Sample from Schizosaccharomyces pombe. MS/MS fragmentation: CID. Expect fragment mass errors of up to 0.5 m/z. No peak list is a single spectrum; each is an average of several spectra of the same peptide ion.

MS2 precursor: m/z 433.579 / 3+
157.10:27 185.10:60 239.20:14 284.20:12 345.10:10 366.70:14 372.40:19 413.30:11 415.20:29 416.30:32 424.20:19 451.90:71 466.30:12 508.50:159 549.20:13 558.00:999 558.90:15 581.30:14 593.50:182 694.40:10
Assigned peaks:
m/z 185.10: b2
m/z 416.30: y7++
m/z 451.90: y8++
m/z 508.50: y9++
m/z 558.00: y10++
m/z 593.50: y11++
m/z 694.40: y6
Putative peptide: IAVIAHIDFSGR
Reliability: 99%
Chemical formula: C59H95N17O16; Theoretical neutral mass: 1297.7143 Da; Explained intensity: 88%; Protein: Large ribosomal subunit protein eL22 (rpl22, Q09668); Residues the ladder does not order: I7-R12